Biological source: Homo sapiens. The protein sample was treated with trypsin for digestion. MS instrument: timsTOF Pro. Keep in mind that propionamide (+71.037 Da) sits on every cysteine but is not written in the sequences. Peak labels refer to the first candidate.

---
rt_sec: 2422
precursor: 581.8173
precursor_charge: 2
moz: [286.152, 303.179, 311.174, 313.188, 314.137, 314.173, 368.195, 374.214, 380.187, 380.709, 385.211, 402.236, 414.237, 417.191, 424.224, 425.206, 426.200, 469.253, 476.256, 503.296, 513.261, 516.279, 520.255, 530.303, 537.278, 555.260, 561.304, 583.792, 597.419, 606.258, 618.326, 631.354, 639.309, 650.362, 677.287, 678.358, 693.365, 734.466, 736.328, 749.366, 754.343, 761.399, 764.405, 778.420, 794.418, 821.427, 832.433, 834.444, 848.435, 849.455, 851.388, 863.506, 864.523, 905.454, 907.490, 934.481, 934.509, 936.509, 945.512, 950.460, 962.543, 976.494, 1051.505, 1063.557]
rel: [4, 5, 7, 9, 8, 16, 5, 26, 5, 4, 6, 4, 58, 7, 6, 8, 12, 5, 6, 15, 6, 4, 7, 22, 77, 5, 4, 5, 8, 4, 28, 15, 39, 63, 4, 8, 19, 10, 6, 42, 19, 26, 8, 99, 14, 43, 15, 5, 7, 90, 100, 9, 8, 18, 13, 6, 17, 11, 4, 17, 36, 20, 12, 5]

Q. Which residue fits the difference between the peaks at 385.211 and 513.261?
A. Observed 128.050, residue mass 128.059, matched to glutamine (Q).

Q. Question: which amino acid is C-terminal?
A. Arginine, written R.

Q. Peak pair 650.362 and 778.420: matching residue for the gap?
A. The spacing comes out at 128.058. That corresponds to glutamine (Q), residue mass 128.059.

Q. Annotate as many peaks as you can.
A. {"303.18": "y2 +QR", "374.21": "y3 +A", "537.28": "y4 +Y", "650.36": "y5 +I", "778.42": "y6 +Q", "849.46": "y7 +A", "962.54": "y8 +L", "314.17": "b3 +AEL", "385.21": "b4 +A", "513.26": "b5 +Q", "286.15": "y2-17", "520.26": "y4-17", "761.40": "y6-17", "832.43": "y7-17", "945.51": "y8-17", "313.19": "int(LAQ)"}

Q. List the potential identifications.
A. {"AELAQIYAQR": "confident"}